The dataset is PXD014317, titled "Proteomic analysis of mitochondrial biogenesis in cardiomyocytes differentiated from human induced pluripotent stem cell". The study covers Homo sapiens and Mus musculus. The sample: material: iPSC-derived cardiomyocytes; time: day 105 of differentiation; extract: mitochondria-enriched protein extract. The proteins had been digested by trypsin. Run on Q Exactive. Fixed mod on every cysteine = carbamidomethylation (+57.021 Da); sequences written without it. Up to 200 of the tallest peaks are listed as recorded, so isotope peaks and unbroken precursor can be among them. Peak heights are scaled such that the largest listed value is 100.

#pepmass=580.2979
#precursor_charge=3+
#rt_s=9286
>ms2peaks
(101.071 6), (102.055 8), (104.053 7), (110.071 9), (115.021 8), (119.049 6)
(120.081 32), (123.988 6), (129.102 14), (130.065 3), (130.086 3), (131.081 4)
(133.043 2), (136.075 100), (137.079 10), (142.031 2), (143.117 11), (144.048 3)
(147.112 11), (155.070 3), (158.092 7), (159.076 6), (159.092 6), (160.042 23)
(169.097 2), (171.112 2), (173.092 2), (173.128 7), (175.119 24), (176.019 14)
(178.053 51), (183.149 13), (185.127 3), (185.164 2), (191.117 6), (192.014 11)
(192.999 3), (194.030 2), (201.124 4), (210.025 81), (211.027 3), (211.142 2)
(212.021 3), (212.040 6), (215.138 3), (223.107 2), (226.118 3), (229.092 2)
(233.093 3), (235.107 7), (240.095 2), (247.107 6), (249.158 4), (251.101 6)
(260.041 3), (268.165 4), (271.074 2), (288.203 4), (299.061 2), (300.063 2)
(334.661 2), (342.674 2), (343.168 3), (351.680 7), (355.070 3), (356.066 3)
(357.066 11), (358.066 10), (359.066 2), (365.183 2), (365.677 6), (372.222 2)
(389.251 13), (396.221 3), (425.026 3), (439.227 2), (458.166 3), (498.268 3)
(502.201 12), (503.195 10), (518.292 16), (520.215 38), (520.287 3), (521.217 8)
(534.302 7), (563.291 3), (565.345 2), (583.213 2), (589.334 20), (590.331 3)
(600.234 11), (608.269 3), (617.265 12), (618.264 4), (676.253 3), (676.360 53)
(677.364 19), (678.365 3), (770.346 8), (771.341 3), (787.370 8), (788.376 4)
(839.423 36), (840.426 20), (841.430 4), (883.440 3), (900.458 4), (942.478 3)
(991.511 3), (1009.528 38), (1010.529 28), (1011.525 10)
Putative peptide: QYNNPIGLYSAETLR
Reliability: 99%
Alternative assignments: none close
Modifications: none
Error: +1.9 ppm
Bond coverage: 11 of 14
Observed mass: 1737.872 Da
Annotation: 101.071: a1, 102.055: Imm-E, 131.081: internal SA-CO, 136.075: Imm-Y, 137.079: Imm-Y iso1, 143.117: internal IG-CO, 158.092: y1-NH3, 159.076: internal SA, 171.112: internal IG, 175.119: y1, 183.149: internal PI-CO, 211.142: internal PI, 215.138: internal TL, 223.107: internal YS-CO, 229.092: internal NN, 233.093: internal YS-H2O, 251.101: internal YS, 268.165: internal PIG, 288.203: y2, 372.222: y3-NH3, 389.251: y3, 439.227: internal NNPI, 502.201: b4-H2O, 503.195: b4-NH3, 518.292: y4, 520.215: b4, 521.217: b4 iso1, 589.334: y5, 600.234: b5-NH3, 617.265: b5, 618.264: b5 iso1, 676.360: y6, 677.364: y6 iso1, 678.365: y6 iso2, 770.346: b7-NH3, 787.370: b7, 788.376: b7 iso1, 839.423: y7, 840.426: y7 iso1, 841.430: y7 iso2, 883.440: b8-NH3, 900.458: b8, 991.511: y9-H2O, 1009.528: y9, 1010.529: y9 iso1, 1011.525: y9 iso2